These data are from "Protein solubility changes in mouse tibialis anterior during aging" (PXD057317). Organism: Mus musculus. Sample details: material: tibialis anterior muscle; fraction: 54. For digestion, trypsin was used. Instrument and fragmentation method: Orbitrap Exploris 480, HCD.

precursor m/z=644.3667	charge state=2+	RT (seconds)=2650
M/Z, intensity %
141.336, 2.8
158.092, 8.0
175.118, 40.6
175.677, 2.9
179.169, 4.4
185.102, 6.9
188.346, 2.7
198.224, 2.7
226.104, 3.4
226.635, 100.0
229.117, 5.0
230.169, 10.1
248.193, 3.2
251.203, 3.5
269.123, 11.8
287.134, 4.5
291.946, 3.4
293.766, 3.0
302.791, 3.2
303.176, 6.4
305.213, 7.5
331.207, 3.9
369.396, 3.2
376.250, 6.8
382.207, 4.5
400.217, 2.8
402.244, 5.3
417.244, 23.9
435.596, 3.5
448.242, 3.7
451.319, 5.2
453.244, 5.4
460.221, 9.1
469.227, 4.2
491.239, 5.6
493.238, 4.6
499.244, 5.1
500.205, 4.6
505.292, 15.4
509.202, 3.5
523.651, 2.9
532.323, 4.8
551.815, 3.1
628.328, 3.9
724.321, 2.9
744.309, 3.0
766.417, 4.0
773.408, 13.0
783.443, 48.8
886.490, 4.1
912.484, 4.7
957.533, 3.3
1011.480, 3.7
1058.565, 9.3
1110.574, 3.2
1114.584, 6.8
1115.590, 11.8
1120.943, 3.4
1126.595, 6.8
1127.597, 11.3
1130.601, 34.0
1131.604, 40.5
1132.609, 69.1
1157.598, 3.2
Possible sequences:
- (+304.21)-AEPGNLAGVR - confident
Molecular formula: C49[13C]7H95N15[15N]2O17; Intensity explained: 28%; Bond coverage: 6 of 9; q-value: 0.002; Source protein: Cytosolic Fe-S cluster assembly factor NUBP2 (Nubp2, Q9R061); Taxon: Mus musculus; Measured neutral mass: 1286.719 Da
What each peak is:
158.092 → y1-NH3
175.118 → y1
269.123 → PGN internal
305.213 → tag ion
331.207 → y3
376.250 → b1
382.207 → PGNL internal
402.244 → y4
453.244 → PGNLA internal
505.292 → b2
766.417 → y8-NH3
773.408 → b5
783.443 → y8
886.490 → b6
912.484 → y9
957.533 → b7